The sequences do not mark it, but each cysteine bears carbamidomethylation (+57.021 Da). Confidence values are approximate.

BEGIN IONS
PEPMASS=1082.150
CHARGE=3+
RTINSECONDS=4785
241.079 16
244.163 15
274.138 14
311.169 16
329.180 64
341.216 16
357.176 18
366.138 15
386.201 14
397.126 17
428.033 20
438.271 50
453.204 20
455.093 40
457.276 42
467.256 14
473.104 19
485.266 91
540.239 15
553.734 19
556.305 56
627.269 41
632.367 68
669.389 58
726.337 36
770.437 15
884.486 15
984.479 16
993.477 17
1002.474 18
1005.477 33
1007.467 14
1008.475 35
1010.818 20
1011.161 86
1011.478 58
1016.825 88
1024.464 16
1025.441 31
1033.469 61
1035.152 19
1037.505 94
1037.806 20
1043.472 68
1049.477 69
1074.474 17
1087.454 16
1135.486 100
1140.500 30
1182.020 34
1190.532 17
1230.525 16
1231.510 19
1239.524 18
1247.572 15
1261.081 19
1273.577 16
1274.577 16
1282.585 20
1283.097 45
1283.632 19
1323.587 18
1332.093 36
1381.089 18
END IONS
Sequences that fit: {"KAEGVALTNATGAVESTS(+79.97)QAGDRGS(+79.97)VSSYDR": "very low", "KAEGVALTNATGAVES(+79.97)TSQAGDRGS(+79.97)VSSYDR": "very low", "KAEGVALTNAT(+79.97)GAVESTSQAGDRGS(+79.97)VSSYDR": "very low", "KAEGVALTNATGAVEST(+79.97)SQAGDRGS(+79.97)VSSYDR": "very low"}
Same sequence; the site is what is uncertain.
Peaks accounted for under the best match: 274.138 [internal VSS] | 311.169 [b3-18] | 329.180 [b3] | 341.216 [internal GVAL] | 357.176 [internal AEGV] | 386.201 [b4] | 453.204 [y3] | 457.276 [a5] | 467.256 [b5-18] | 485.266 [b5] | 540.239 [y4] | 553.734 [y9(2+)] | 556.305 [b6] | 627.269 [y5] | 669.389 [b7] | 726.337 [y6] | 770.437 [b8] | 884.486 [b9] | 1008.475 [y9-98] | 1049.477 [parent-98(3+)] | 1239.524 [y24-98(2+)]

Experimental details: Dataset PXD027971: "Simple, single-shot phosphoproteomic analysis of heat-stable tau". Species in the dataset: Macaca mulatta and Rattus norvegicus. Sample conditions: material: dorsolateral prefrontal cortex; time: 25.3 years of age; age group: aged; extract: heat-stable fraction, TiO2 phosphopeptide enrichment. Proteins were subjected to digestion with trypsin. Spectra were acquired on Q Exactive.